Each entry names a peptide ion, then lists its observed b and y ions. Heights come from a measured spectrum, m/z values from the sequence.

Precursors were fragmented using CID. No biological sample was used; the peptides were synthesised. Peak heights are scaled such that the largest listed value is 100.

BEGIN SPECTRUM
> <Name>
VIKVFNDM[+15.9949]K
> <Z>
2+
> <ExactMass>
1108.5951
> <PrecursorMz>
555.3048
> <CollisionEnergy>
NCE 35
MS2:
213.160 5 [b(2)]; 294.148 31 [y(2)]; 341.255 9 [b(3)]; 351.221 3 [b(6)²⁺];
385.181 2 [y(6)²⁺]; 409.175 6 [y(3)]; 440.323 31 [b(4)]; 449.229 86 [y(7)²⁺];
482.252 7 [b(8)²⁺]; 505.771 23 [y(8)²⁺]; 523.218 100 [y(4)]; 587.392 6 [b(5)];
670.286 32 [y(5)]; 701.434 6 [b(6)]; 769.355 42 [y(6)]; 816.461 35 [b(7)];
897.450 28 [y(7)]; 963.497 3 [b(8)]
END SPECTRUM

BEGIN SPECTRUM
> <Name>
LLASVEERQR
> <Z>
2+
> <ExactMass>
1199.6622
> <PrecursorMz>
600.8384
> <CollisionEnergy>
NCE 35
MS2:
175.119 15 [y(1)]; 227.175 35 [b(2)]; 298.213 18 [b(3)]; 303.178 47 [y(2)];
359.186 9 [y(5)²⁺]; 385.245 8 [b(4)]; 408.720 4 [y(6)²⁺]; 449.753 4 [b(8)²⁺];
452.236 34 [y(7)²⁺]; 459.279 100 [y(3)]; 484.313 8 [b(5)]; 487.754 61 [y(8)²⁺];
513.783 11 [b(9)²⁺]; 544.296 29 [y(9)²⁺]; 588.321 76 [y(4)]; 613.356 5 [b(6)];
717.364 20 [y(5)]; 742.398 13 [b(7)]; 816.432 13 [y(6)]; 898.499 38 [b(8)];
903.464 15 [y(7)]; 974.501 19 [y(8)]; 1026.558 49 [b(9)]
END SPECTRUM

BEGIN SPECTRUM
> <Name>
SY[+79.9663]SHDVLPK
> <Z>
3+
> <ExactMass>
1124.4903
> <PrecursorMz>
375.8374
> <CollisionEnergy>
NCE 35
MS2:
147.113 10 [y(1)]; 228.663 7 [y(4)²⁺]; 244.166 22 [y(2)]; 278.084 22 [b(4)²⁺];
286.176 2 [y(5)²⁺]; 331.069 27 [b(2)]; 335.597 36 [b(5)²⁺]; 354.706 17 [y(6)²⁺];
357.250 34 [y(3)]; 385.131 7 [b(6)²⁺]; 398.222 100 [y(7)²⁺]; 418.101 4 [b(3)];
441.673 11 [b(7)²⁺]; 456.318 12 [y(4)]; 490.200 10 [b(8)²⁺]; 519.736 30 [y(8)²⁺];
555.160 7 [b(4)]; 571.345 17 [y(5)]; 670.187 3 [b(5)]; 769.255 5 [b(6)];
795.436 2 [y(7)]; 882.339 13 [b(7)]
END SPECTRUM

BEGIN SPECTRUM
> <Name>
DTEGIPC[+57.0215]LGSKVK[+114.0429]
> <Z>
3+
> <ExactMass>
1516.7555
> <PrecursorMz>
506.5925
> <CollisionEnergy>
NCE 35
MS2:
180.616 1 [y(2)²⁺]; 217.082 16 [b(2)]; 261.156 7 [y(1)]; 288.179 2 [y(4)²⁺];
316.690 4 [y(5)²⁺]; 346.124 6 [b(3)]; 360.224 2 [y(2)]; 373.232 5 [y(6)²⁺];
403.146 6 [b(4)]; 453.247 9 [y(7)²⁺]; 488.319 42 [y(3)]; 501.774 2 [y(8)²⁺];
516.230 13 [b(5)]; 558.316 10 [y(9)²⁺]; 575.351 7 [y(4)]; 586.826 73 [y(10)²⁺];
613.283 2 [b(6)]; 629.311 3 [b(12)²⁺]; 632.373 36 [y(5)]; 651.348 100 [y(11)²⁺];
701.872 10 [y(12)²⁺]; 745.457 23 [y(6)]; 773.313 3 [b(7)]; 905.487 5 [y(7)];
1002.540 3 [y(8)]
END SPECTRUM

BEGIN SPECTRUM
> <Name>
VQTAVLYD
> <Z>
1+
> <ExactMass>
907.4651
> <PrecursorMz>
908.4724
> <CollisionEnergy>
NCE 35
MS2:
329.182 1 [b(3)]; 400.219 6 [b(4)]; 410.192 2 [y(3)]; 499.287 22 [b(5)];
509.261 3 [y(4)]; 580.298 3 [y(5)]; 612.372 57 [b(6)]; 681.345 32 [y(6)];
775.435 100 [b(7)]; 809.404 2 [y(7)]
END SPECTRUM

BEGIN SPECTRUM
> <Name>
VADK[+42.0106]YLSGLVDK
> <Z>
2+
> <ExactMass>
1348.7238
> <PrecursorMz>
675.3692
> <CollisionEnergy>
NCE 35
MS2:
262.140 19 [y(2)]; 286.140 14 [b(3)]; 361.208 21 [y(3)]; 366.700 2 [b(6)²⁺];
447.750 2 [y(8)²⁺]; 456.245 18 [b(4)]; 474.292 10 [y(4)]; 531.314 52 [y(5)];
532.803 9 [y(9)²⁺]; 544.803 1 [b(10)²⁺]; 590.316 50 [y(10)²⁺]; 602.316 2 [b(11)²⁺];
618.346 100 [y(6)]; 619.309 51 [b(5)]; 625.835 12 [y(11)²⁺]; 731.430 81 [y(7)];
732.393 47 [b(6)]; 819.425 14 [b(7)]; 876.446 9 [b(8)]; 894.493 96 [y(8)];
989.530 25 [b(9)]; 1064.599 14 [y(9)]; 1088.599 28 [b(10)]; 1179.626 31 [y(10)];
1203.626 11 [b(11)]; 1250.663 4 [y(11)]
END SPECTRUM

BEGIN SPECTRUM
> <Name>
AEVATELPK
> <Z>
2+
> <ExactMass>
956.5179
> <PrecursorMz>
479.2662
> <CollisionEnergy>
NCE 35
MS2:
147.113 1 [y(1)]; 201.087 58 [b(2)]; 244.166 24 [y(2)]; 300.155 26 [b(3)];
357.250 6 [y(3)]; 371.193 14 [b(4)]; 379.226 19 [y(7)²⁺]; 443.748 4 [y(8)²⁺];
472.240 2 [b(5)]; 486.292 5 [y(4)]; 587.340 31 [y(5)]; 601.283 4 [b(6)];
658.377 75 [y(6)]; 714.367 23 [b(7)]; 757.445 100 [y(7)]; 811.420 2 [b(8)]
END SPECTRUM

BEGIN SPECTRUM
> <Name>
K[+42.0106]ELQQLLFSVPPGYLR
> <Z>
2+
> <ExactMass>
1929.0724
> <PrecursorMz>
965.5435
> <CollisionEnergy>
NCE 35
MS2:
605.341 3 [y(5)]; 702.393 100 [y(6)]; 782.441 2 [b(6)]; 801.462 7 [y(7)];
878.488 1 [b(15)²⁺]; 888.494 11 [y(8)]; 895.525 6 [b(7)]; 1035.562 10 [y(9)];
1042.593 9 [b(8)]; 1129.625 4 [b(9)]; 1148.646 5 [y(10)]; 1228.694 25 [b(10)];
1261.730 2 [y(11)]; 1325.746 1 [b(11)]; 1389.789 1 [y(12)]
END SPECTRUM